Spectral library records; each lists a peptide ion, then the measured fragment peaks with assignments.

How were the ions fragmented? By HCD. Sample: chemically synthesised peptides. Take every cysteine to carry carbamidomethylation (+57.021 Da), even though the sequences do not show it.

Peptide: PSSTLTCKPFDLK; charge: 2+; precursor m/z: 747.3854
129.102 124 y_1-18
147.112 172 y_1
173.091 51
185.091 135 b_2
242.185 61 y_2-18
254.112 83 b_3-18
260.180 56
260.196 999 y_2
272.123 81 b_3
328.150 114
337.149 55
345.173 53 a_4
355.160 128 b_4-18
373.170 125 b_4
375.222 85 y_3
397.171 63
420.227 146
458.260 60 a_5
468.243 104 b_5-18
486.254 208 b_5
488.180 136
510.256 119
560.233 61
561.236 192
569.291 58 b_6-18
587.302 80 b_6
590.331 287
601.334 71 y_5-18
611.828 92 y_10(2+)
617.792 108 b_11(2+)
619.342 369 y_5
633.298 61
640.378 125
646.338 65 y_11-18(2+)
647.932 55
655.344 241 y_11(2+)
660.329 50
661.335 53
661.676 50
674.331 78 b_12(2+)
674.832 103 b_12(2+) isotope
683.337 82
689.855 82 y_12-18(2+)
694.843 65
698.856 353 y_12(2+)
703.393 79
716.388 176
725.360 61
729.378 260
738.381 868 prec-18(2+)
738.684 54
739.874 53
862.411 58
875.423 227 b_8
907.469 225 y_7
999.950 51
1008.518 480 y_8
1119.553 80 b_10
1121.602 135 y_9
1222.641 57 y_10
1234.574 625 b_11
1309.679 71 y_11
1347.662 109 b_12
1449.638 50
ID confidence: firm, 99%

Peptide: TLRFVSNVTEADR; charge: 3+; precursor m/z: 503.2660
120.081 62 imm. F
129.102 79
147.112 29
175.119 79 y_1
185.165 33
187.144 42 a_2
199.107 51
201.123 41 internal VT
243.133 33
272.165 117
295.194 50
296.140 125 y_5(2+)
315.681 62
361.182 216 y_3
376.194 41
392.211 36
400.724 59 b_7-18(2+)
401.218 44 b_7-17(2+)
402.695 51 y_7(2+)
409.729 115 b_7(2+)
436.752 60
445.266 119
453.218 31
459.265 68 b_8(2+)
469.249 79
469.584 101 y_12(3+)
477.240 37
482.263 35
484.955 173
485.222 37
487.280 37
489.277 117
490.225 476 y_4
491.592 47
494.273 45
494.763 35
496.577 64
496.913 70
497.263 234 prec-18(3+)
497.596 234 prec-17(3+)
500.783 35 b_9-18(2+)
501.276 66 b_4-17
509.789 87 b_9(2+)
543.324 178
590.326 57
591.272 999 y_5
617.375 86 b_5
620.853 67
630.356 89
646.314 40
647.329 47 y_11(2+)
653.344 30
654.835 64
655.341 73
677.394 30
690.338 86 y_6
703.370 88
704.418 70
726.930 41
763.306 86
804.378 49 y_7
818.451 515 b_7
876.389 37
917.523 111 b_8
ID confidence: firm, 99%

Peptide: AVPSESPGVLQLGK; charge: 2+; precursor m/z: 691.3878
129.102 25 y_1-18
143.118 201 a_2
147.113 28 y_1
157.097 121 internal GV
167.082 60 internal PS-18
171.113 66 b_2
185.092 250 internal PS
186.124 17 y_2-18
199.071 16 internal SE-18
204.134 121 y_2
217.082 35 internal SE
242.150 25 internal LQ
254.150 13 internal PGV
268.129 17
286.103 15 internal SES-18
296.124 176 internal PSE-18
304.114 59 internal SES
314.135 167 internal PSE
317.218 102 y_3
356.145 19
367.235 17 internal PGVL
373.172 32
383.156 88
384.209 11
385.172 11
401.167 266 internal PSES
406.255 57 y_8(2+)
427.269 17 y_4-18
428.251 33 y_4-17
445.277 82 y_4
449.772 22 y_9(2+)
495.294 46 internal PGVLQ
498.219 18 internal PSESP
558.362 144 y_5
582.324 20
588.329 12
588.823 10
597.330 109 y_12-18(2+)
606.335 999 y_12(2+)
608.379 42 internal PGVLQL
626.313 17
636.299 20
654.309 58
657.431 20 y_6
683.407 15
695.409 20
714.451 64 y_7
749.385 12
767.396 32
793.495 15
794.483 10 y_8-17
811.504 571 y_8
824.452 11
877.445 12
880.526 12 y_9-18
895.454 39
898.536 245 y_9
1008.536 27
1009.558 36
1027.579 153 y_10
1096.598 23 y_11-18
1114.611 225 y_11
1124.597 27
1211.663 130 y_12
ID confidence: firm, 99%